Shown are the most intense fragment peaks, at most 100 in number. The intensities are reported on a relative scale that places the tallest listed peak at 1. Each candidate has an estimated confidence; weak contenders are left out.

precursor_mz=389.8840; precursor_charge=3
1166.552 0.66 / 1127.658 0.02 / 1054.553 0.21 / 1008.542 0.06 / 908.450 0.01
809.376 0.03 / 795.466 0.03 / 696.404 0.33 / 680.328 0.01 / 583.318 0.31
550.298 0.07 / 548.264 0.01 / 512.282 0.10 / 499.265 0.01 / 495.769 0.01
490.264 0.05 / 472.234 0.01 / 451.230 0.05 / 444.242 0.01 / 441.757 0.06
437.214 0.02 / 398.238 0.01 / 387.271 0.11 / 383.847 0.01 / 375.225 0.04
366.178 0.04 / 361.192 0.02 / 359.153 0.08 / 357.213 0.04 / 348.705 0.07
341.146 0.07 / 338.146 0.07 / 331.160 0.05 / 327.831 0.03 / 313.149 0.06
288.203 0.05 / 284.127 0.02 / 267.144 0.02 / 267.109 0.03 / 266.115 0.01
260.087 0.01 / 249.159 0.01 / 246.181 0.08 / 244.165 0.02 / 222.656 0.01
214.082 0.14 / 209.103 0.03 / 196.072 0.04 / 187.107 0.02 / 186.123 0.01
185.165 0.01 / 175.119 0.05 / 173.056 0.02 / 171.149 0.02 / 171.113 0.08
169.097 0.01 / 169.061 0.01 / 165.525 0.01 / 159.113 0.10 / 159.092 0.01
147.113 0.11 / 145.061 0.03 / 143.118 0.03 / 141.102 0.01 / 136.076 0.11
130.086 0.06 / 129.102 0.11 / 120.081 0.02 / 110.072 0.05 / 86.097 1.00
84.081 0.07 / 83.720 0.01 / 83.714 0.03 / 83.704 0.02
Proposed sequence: IGS(fo)SVIAHEVK (0.80) / IGSS(fo)VIAHEVK (0.05)
Same sequence; the site is what is uncertain.
Precursor neutral mass: 1166.630 Da
Ions assigned for the leading candidate:
imm L/I: 86.10
y6: 696.40
y5: 583.32
y10: 1054.55
y1: 147.11
y1-H2O: 129.10
SV-CO internal: 159.11
y4: 512.28
GS(fo)SV internal: 359.15
y2: 246.18
b2: 171.11
imm K-NH3: 84.08
AHE internal: 338.15
y6^2+: 348.71
y1-NH3: 130.09
y8^2+: 441.76
IAHE internal: 451.23
imm H: 110.07
y9-H2O^2+: 490.26
y3-H2O: 357.21
y3: 375.23
HEV internal: 366.18
GS(fo)-CO internal: 145.06
HE internal: 267.11
a2: 143.12
AH internal: 209.10
y7: 795.47
AHEV internal: 437.21
SV internal: 187.11
GS(fo) internal: 173.06
y9^2+: 499.27
y7^2+: 398.24
a5: 444.24
b5: 472.23
GS(fo)S internal: 260.09
SV-H2O internal: 169.10

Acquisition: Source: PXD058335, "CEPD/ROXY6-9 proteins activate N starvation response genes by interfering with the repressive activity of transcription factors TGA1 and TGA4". Biological source: Arabidopsis thaliana. Experimental condition: strain: Col-0; material: root; treatment: biotin 150 µM, 1 h; extract: streptavidin pull-down of biotinylated proteins. Proteins were subjected to digestion with trypsin. Analysis was carried out on Q Exactive HF. Multiply charged fragments may be listed at their singly charged m/z, since the data were charge-deconvoluted.